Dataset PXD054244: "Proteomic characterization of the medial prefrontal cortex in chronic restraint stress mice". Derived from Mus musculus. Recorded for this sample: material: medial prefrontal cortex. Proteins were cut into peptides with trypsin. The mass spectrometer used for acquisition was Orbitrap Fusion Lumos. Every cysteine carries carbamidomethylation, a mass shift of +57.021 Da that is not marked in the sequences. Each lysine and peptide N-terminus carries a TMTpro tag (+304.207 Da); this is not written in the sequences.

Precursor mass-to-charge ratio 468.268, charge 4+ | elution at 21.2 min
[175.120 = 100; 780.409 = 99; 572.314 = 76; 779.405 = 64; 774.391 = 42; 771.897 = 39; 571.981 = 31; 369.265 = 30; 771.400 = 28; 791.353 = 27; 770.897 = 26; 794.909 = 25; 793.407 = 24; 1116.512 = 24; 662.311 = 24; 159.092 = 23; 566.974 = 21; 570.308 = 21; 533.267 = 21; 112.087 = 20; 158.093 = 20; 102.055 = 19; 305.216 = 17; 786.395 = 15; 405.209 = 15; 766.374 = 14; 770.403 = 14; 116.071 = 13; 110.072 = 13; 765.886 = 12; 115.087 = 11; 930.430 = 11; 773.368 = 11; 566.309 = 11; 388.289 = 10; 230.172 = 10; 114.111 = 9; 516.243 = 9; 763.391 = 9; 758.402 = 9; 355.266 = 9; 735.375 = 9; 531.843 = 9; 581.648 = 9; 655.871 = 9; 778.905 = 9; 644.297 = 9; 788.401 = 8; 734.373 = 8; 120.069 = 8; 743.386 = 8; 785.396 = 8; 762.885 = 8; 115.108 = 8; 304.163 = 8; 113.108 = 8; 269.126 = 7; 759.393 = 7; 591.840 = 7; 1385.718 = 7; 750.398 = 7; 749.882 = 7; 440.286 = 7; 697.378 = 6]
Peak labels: imm E 102.055 | imm R-NH3 112.087 | y1-NH3 158.093 | imm W 159.092 | y1 175.120 | y2 304.163 | cleaved tag 305.216 | b1^2 369.265 | y3 405.209 | y4-NH3 516.243 | b3-NH3^2 531.843 | y4 533.267 | y5-H2O 644.297 | y5 662.311 | y6 791.353 | y7-NH3 930.430 | y8-NH3 1116.512
ID: KWREEQTER (prob. 0.99)
PTMs: only the fixed ones | Chemical formula: C69[13C]14H134N20[15N]4O24 | Calculated monoisotopic mass: 1869.0354 Da | Matched intensity: 32% | Cleavages seen: 7 of 8 | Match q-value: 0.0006 | Protein match: Clathrin light chain A (Clta, O08585) | Protein positions: 111-119 | Protein's organism: Mus musculus | Measured neutral mass: 1869.043 Da | Residues the ladder does not order: W2-R3